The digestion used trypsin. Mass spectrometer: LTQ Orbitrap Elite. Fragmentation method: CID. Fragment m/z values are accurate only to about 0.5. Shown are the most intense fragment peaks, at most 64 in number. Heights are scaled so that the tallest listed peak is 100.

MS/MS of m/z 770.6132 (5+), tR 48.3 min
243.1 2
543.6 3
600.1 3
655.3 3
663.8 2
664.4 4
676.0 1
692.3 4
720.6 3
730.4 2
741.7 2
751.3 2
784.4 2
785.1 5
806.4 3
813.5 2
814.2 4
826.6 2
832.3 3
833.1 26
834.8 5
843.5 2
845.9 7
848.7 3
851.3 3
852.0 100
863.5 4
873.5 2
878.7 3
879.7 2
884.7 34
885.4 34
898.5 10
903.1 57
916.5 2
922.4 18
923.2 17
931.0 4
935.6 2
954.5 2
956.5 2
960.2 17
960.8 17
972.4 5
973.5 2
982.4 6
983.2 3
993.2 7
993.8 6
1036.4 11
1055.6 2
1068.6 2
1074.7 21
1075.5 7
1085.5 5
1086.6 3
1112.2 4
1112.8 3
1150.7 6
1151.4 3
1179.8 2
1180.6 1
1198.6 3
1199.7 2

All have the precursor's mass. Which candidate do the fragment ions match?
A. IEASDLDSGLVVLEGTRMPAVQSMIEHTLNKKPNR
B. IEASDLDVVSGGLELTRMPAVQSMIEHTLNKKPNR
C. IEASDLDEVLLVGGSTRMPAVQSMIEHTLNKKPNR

C fits best. A count of matched b and y ions gives 14 for A, 16 for B and 23 for C.

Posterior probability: 0.99
Labelled peaks:
b2: 243.1
b8: 873.5
y24+++: 884.7
y25+++: 922.4
y26+++: 960.2
b27+++: 960.8
b9: 972.4
b9 iso1: 973.5
y28+++: 1036.4
y29+++: 1074.7
b10: 1085.5
b10 iso1: 1086.6
b11: 1198.6
b11 iso1: 1199.7